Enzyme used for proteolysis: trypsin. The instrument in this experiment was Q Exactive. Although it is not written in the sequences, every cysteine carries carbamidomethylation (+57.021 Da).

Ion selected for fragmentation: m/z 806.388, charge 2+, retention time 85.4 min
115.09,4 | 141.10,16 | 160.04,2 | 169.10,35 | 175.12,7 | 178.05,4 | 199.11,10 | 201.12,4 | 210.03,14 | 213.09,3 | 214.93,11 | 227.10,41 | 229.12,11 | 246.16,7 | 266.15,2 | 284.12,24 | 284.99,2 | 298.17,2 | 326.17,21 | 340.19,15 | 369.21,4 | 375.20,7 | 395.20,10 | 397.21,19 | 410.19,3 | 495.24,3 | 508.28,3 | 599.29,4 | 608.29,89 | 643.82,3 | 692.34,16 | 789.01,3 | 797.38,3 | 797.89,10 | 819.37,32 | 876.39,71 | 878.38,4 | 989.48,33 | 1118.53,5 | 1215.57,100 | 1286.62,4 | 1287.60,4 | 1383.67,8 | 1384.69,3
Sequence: IDPAPEIGPMTDEAR
Chance of being right: 0.99
Close rivals: -
Calculated mass: 1610.7610 Da | Share of listed intensity explained: 91% | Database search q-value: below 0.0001 | Stretches of unproven order: I1-D2, P9-D12
Fragment assignments: 141.10 -> int(PA-CO) | 169.10 -> int(PA) | 175.12 -> y1 | 199.11 -> int(PE-CO) | 201.12 -> a2 | 213.09 -> int(DP) | 227.10 -> int(PE) | 229.12 -> b2 | 246.16 -> y2 | 266.15 -> int(PAP) | 284.12 -> int(DPA) | 298.17 -> a3 | 326.17 -> b3 | 340.19 -> int(PEI) | 369.21 -> a4 | 375.20 -> y3 | 395.20 -> int(PAPE) | 397.21 -> b4 | 410.19 -> y7(2+) | 495.24 -> y9(2+) | 508.28 -> int(PAPEI) | 599.29 -> y11-H2O(2+) | 608.29 -> y11(2+) | 643.82 -> y12(2+) | 692.34 -> y13(2+) | 797.38 -> parent-H2O(2+) | 819.37 -> y7 | 876.39 -> y8 | 989.48 -> y9 | 1118.53 -> y10 | 1215.57 -> y11 | 1286.62 -> y12 | 1383.67 -> y13